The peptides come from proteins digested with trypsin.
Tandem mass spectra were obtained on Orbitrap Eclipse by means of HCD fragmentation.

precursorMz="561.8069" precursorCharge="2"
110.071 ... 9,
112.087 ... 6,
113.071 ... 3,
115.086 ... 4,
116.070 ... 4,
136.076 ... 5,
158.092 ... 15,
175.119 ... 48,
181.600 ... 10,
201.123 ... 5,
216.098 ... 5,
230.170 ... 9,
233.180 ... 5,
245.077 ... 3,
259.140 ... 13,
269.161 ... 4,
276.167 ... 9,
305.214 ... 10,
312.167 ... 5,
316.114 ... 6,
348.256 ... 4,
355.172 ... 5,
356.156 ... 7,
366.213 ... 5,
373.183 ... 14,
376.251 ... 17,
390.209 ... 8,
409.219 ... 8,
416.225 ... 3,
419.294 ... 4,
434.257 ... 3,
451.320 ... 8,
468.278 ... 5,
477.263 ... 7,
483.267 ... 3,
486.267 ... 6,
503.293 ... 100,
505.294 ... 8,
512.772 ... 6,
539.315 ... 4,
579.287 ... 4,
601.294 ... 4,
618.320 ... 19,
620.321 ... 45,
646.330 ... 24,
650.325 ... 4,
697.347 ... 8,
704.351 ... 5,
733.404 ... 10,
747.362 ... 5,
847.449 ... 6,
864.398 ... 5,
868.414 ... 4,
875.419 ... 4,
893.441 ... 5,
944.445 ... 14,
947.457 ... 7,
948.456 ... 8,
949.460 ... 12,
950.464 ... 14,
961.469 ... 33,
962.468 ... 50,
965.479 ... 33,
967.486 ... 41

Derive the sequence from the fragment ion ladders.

The precursor is at m/z 561.8069, its charge is 2+, and its neutral mass is 1121.599 Da.

Beginning at water plus a proton (19.018), read the y ions from the C-terminus:
y1 175.119: +156.101 = R
y2 276.167: +101.048 = T
y3 390.209: +114.042 = N
y4 503.293: +113.084 = L/I
y5 618.320: +115.027 = D
y6 747.362: +129.042 = E
Subtract the last y ion from the whole peptide (MH+): 375.24 = A with the terminal +304.21

Beginning at a proton (1.007), read the b ions from the N-terminus:
b1 376.251: +375.244 = A with the terminal +304.21
b2 505.294: +129.043 = E
b3 620.321: +115.027 = D
b4 733.404: +113.083 = L/I
b5 847.449: +114.045 = N
Remaining mass between the last b ion and MH+ - H2O: 257.15 = a mass that would fit R + T

We match the spectrum to [TMTpro]-AEDLNTR, calculated mass 1121.600 Da. Caveat: nothing in these steps tells L from I.

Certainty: almost certain, 99%
Assignments: R-17 immonium at 112.087, y1-17 at 158.092, y1 at 175.119, int(NT) at 216.098, int(ED) at 245.077, y2-17 at 259.140, y2 at 276.167, cleaved tag at 305.214, a1 at 348.256, y3-17 at 373.183, b1 at 376.251, y3 at 390.209, y4-17 at 486.267, y4 at 503.293, b2 at 505.294, y5-17 at 601.294, y5 at 618.320, b3 at 620.321, b4 at 733.404, y6 at 747.362, b5 at 847.449